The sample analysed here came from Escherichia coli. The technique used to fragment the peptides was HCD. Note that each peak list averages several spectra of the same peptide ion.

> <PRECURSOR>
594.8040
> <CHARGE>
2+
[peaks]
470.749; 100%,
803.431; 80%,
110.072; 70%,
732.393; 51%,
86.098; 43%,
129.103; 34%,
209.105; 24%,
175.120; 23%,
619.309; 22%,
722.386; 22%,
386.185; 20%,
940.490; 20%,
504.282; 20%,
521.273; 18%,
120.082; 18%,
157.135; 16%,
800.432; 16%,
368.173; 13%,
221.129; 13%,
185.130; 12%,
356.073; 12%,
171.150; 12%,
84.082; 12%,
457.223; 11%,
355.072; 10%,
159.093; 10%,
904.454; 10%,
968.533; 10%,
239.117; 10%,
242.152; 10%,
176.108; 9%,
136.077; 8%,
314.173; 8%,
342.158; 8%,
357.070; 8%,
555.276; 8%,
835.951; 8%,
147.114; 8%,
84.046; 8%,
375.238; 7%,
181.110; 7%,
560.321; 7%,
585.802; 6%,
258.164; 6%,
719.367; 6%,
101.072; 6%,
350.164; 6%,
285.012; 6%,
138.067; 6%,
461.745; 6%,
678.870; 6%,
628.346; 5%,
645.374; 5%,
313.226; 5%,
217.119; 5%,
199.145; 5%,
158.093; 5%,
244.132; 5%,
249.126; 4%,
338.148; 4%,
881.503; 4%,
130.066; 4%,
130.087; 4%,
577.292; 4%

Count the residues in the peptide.
Number of residues: 10.

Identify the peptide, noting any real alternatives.
FTHALDELSR
Estimated confidence: near certain

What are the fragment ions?
- y8++, 470.749
- y7, 803.431
- Imm-H, 110.072
- y6, 732.393
- Imm-L/I, 86.098
- int HA, 209.105
- y1, 175.120
- y5, 619.309
- b3, 386.185
- y8, 940.490
- y4, 504.282
- y9++, 521.273
- Imm-F, 120.082
- int AL-CO, 157.135
- b3-H2O, 368.173
- a2, 221.129
- int AL, 185.130
- b4, 457.223
- int TH, 239.117
- Imm-E-H2O, 84.046
- y3, 375.238
- int HA-CO, 181.110
- precursor-H2O++, 585.802
- y8-H2O++, 461.745
- y1-NH3, 158.093
- b2, 249.126

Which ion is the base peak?
mz=470.749; ion=y8++; description=the last 8 residues (HALDELSR), charge 2+

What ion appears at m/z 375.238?
m/z 375.238 is identified as y3, representing the last 3 residues (LSR), charge 1+.

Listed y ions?
y1, y3, y4, y5, y6, y7, y8 and y9.

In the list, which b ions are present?
b2, b3 and b4.